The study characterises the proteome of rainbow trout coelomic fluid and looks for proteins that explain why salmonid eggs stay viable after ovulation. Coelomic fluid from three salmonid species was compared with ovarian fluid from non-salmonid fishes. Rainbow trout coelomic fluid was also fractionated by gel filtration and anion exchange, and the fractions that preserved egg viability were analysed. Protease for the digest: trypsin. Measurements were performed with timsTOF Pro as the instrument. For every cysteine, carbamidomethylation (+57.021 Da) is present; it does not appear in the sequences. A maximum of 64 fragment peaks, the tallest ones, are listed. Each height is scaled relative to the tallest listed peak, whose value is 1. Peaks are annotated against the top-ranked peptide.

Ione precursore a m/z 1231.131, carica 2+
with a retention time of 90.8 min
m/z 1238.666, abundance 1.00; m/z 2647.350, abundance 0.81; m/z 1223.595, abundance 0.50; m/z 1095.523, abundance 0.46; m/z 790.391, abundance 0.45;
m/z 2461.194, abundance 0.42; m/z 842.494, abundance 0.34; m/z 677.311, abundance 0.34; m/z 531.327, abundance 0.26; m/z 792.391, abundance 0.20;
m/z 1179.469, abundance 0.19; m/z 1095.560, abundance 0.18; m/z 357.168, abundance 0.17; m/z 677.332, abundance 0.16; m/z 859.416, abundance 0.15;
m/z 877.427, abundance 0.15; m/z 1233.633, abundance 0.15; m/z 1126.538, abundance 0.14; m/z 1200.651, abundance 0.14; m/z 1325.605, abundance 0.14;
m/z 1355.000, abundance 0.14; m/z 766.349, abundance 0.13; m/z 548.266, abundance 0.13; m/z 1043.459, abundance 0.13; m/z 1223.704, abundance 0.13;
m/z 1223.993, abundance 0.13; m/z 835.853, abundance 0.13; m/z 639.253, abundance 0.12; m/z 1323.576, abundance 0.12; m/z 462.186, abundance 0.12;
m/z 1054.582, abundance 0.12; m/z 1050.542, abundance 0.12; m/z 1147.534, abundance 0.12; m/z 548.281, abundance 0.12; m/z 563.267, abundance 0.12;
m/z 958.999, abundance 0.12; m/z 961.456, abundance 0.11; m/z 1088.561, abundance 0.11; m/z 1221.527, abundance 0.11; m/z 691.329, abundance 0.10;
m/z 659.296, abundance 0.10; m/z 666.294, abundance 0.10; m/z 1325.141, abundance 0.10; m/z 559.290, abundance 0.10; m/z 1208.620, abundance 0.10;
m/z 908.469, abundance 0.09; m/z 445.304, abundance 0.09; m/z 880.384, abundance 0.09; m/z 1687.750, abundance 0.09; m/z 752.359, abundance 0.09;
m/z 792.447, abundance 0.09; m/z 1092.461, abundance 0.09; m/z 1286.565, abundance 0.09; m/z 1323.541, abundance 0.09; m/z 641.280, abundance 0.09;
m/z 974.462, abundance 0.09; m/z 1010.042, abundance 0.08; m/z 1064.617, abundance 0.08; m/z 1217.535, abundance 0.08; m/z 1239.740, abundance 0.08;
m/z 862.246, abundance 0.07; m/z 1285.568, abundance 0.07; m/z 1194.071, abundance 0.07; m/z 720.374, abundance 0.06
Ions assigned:
531.327 → y5
842.494 → y8
1054.582 → y10
1238.666 → y12
1088.561 → y20(2+)
548.266 → b5
677.311 → b6
790.391 → b7
877.427 → b8
1095.523 → b10
1223.595 → b11
659.296 → b6-H2O
859.416 → b8-H2O
Suggested sequence: DVAYVEISFAQPSPDPTLSLGVR
Confidence: strong
Mods: none
Calculated monoisotopic mass: 2460.2537 Da
Explained intensity: 38%
Neutral mass: 2460.247 Da
Order not fixed by the main ion series: D1-A3, Y4-V5, F9-A10, P12-S13, P14-D15, P16-L18, S19-R23